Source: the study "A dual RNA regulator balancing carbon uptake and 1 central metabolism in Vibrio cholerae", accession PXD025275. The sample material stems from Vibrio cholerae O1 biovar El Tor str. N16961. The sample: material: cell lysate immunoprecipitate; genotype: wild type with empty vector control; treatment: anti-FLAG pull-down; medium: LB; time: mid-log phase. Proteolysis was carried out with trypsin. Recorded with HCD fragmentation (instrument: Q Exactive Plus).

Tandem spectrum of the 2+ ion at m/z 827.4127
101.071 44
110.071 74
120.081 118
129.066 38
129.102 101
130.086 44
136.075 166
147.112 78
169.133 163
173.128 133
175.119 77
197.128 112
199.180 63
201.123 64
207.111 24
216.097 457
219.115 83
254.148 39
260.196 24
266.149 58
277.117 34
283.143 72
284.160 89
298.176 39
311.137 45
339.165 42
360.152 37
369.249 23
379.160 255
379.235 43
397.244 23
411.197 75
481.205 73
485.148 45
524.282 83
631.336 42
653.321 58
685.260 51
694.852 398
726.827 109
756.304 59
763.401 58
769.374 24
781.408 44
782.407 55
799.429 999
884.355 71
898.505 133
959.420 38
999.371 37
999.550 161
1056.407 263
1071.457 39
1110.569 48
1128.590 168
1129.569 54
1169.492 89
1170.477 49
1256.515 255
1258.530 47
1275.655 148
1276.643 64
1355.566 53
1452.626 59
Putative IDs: {"TNYFETVPANQLEK": 0.98}
Modifications: none
Chemical formula: C74H112N18O25
Bonds covered: 8 of 13
Taxon: Vibrio cholerae
Observed mass: 1652.811 Da
Fragment ions:
101.071 → Imm-Q
120.081 → Imm-F
129.102 → y1-18
130.086 → y1-17
136.075 → Imm-Y
147.112 → y1
169.133 → int VP-28
173.128 → int TV-28
197.128 → int VP
201.123 → int TV
216.097 → b2
277.117 → int FE
283.143 → int YF-28
298.176 → int TVP
311.137 → int YF
379.160 → b3
411.197 → int PANQ
524.282 → int PANQL
631.336 → y5
653.321 → int PANQLE
781.408 → y7-18
782.407 → y7-17
799.429 → y7
898.505 → y8
999.550 → y9
1110.569 → y10-18
1128.590 → y10
1275.655 → y11